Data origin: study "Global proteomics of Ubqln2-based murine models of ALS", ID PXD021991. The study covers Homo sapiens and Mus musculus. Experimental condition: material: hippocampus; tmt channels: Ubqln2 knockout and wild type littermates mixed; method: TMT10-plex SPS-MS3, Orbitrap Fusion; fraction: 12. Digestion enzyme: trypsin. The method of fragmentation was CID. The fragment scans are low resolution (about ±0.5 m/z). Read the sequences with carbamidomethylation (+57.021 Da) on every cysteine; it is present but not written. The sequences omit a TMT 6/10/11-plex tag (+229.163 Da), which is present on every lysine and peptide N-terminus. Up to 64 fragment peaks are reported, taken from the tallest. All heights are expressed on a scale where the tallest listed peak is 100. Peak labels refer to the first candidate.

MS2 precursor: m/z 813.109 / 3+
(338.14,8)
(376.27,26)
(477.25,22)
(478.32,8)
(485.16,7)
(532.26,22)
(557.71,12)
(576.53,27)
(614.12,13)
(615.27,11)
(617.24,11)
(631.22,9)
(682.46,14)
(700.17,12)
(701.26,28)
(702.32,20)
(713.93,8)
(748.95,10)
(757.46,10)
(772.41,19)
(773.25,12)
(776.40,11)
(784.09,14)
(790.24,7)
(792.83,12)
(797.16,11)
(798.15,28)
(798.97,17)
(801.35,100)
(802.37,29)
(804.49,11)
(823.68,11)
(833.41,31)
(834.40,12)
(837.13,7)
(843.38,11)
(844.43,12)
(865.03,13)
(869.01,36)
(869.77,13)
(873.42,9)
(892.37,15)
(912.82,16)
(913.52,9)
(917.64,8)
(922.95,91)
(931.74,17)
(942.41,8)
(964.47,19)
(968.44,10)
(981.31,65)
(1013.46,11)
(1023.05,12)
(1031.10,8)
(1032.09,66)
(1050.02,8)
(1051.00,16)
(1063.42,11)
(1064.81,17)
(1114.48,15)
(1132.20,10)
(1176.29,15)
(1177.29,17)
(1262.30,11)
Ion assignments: 376.27 = y_1 +K, 477.25 = y_2 +T, 576.53 = y_3 +V, 338.14 = y_4^2+ +V, 776.40 = y_5 +T, 784.09 = y_13^2+, 912.82 = y_16^2+ +GEA, 942.41 = b_8, 1013.46 = b_9 +A, 1114.48 = b_10 +T, 557.71 = b_10^2+, 931.74 = b_17^2+, 981.31 = b_18^2+ +V, 478.32 = y_2 iso1
Top candidate: LPSSGEAAATPTMSMTVVTK
Match probability: 90%
Mods: only the fixed ones
Calculated monoisotopic mass: 2436.3010 Da
Share of listed intensity explained: 22%
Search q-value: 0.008
Measured neutral mass: 2436.305 Da